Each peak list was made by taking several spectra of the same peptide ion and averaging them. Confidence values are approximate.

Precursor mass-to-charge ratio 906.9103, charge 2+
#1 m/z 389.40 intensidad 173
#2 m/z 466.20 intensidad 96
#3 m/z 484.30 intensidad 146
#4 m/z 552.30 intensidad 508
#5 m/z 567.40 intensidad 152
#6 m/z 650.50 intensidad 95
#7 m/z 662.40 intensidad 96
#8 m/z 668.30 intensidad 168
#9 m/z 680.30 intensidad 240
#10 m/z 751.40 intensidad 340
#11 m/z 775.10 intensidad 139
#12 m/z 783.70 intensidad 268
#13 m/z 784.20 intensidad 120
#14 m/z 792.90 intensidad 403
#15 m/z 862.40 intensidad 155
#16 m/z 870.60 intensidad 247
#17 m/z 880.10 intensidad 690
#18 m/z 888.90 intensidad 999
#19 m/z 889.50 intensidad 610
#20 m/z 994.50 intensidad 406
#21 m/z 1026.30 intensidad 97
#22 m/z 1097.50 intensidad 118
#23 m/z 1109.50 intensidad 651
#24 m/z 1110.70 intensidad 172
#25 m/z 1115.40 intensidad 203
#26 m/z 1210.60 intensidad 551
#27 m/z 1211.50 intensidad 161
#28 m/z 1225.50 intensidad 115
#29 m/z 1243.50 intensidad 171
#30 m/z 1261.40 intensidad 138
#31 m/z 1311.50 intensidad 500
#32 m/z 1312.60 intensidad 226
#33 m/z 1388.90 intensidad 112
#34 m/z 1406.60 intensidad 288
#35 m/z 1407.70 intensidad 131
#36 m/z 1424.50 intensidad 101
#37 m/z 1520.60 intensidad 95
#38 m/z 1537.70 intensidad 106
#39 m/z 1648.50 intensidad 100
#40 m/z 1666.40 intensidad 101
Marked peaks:
  1109.50 y9
  1210.60 y10
  552.30 y4
  1311.50 y11
  994.50 y8
  792.90 y14^2
  751.40 y6
  1406.60 b13-H2O
  680.30 y5
  1312.60 y11 iso1
  1115.40 b11-H2O
  389.40 y3
  1110.70 y9 iso1
  1243.50 b12-H2O
  1211.50 y10 iso1
  862.40 y7-NH3
  484.30 b5-H2O
  1261.40 b12
  1407.70 b13-H2O iso1
  1537.70 b14
  1424.50 b13
  662.40 y5-H2O
  1520.60 b14-NH3
First choice: EVDGTTTDDQAQYLEK 99%
PTMs: none; Elemental formula: C75H117N19O33; Share of listed intensity explained: 59%; Cleavages seen: 10 of 15; Organism: Schizosaccharomyces pombe

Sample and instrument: organism=Schizosaccharomyces pombe. Ion dissociation was performed by CID. Fragment tolerance: 0.5 m/z.